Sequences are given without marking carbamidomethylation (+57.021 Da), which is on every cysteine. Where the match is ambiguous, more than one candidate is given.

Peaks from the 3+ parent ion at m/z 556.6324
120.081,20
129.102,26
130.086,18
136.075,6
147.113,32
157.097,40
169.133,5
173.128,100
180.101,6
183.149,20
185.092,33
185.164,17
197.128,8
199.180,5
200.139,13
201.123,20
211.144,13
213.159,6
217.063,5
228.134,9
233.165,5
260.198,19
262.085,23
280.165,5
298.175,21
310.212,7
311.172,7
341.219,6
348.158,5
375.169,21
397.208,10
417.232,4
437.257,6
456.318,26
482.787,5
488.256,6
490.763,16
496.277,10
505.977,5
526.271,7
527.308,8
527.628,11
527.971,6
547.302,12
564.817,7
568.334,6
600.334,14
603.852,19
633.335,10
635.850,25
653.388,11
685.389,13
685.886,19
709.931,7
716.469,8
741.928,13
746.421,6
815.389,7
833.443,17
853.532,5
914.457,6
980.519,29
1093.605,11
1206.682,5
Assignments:
147.113,y1
397.208,y3
496.277,y4
633.335,y5
746.421,y6
833.443,y7
417.232,y7(2+)
980.519,y8
490.763,y8(2+)
1093.605,y9
547.302,y9(2+)
1206.682,y10
603.852,y10(2+)
527.628,y13(3+)
201.123,b2
348.158,b3
129.102,y1-H2O
130.086,y1-NH3
173.128,a2
341.219,internal NLL
375.169,internal LM(+15.99)N
437.257,internal SLHV
488.256,internal LM(+15.99)NL
120.081,immonium F
136.075,immonium Y
527.971,y13(3+) iso1
Match: SLM(+15.99)NLLFSLHVSYK (near certain)
Molecular formula: C77H122N18O21S
Calculated monoisotopic mass: 1666.8753 Da
Share of listed intensity explained: 49%
Bond coverage: 12 of 13
Protein: Fanconi anemia group I protein (FANCI, Q9NVI1)
Species: Homo sapiens
Order not fixed by the main ion series: S12-Y13

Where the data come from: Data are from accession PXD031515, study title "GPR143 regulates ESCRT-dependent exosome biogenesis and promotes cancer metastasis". Sample source (organism): Homo sapiens. Recorded on Q Exactive.